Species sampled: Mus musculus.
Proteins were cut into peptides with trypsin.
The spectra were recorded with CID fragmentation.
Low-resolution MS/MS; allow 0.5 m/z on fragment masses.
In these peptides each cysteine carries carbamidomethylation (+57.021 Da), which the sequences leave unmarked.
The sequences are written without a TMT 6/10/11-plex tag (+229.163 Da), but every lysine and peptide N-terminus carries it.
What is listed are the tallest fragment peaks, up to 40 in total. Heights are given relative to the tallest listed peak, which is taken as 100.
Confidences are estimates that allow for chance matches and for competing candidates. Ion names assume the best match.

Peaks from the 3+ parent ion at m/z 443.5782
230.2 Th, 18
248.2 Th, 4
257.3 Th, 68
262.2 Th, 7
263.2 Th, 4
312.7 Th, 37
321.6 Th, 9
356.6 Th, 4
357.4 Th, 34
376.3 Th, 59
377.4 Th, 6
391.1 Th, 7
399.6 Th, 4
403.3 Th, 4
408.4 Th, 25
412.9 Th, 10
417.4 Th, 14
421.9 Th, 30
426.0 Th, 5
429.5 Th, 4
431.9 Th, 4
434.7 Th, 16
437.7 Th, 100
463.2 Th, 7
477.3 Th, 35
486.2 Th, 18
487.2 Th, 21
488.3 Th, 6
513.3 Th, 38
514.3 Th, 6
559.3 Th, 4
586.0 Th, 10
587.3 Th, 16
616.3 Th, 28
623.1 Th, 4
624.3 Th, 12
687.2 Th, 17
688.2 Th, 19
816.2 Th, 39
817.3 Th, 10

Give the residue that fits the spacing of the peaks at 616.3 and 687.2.
The gap comes to 70.9. The residue that fits is alanine (A), residue mass 71.0.

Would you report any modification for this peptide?
No modification to report.

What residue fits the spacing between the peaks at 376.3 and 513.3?
Gap 137.0: histidine (H), residue mass 137.1.

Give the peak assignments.
376.3,y1
513.3,y2
257.3,y2^2
321.6,y3^2
357.4,y4^2
421.9,y5^2
486.2,y6^2
487.2,b2
616.3,b3
687.2,b4
816.2,b5
477.3,b6^2
624.3,y3-H2O
412.9,y5-H2O^2
399.6,b5-H2O^2
437.7,precursor-H2O^3
377.4,y1+i
488.3,b2+i
514.3,y2+i
817.3,b5+i

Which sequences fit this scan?
QEEAEHK
Est. probability: 0.99

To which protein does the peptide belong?
Protein O-GlcNAcase (Oga, Q9EQQ9), residues 472 to 478; it is shared, with other genes numbering 1.

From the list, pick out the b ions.
b2, b3, b4, b5 and b6.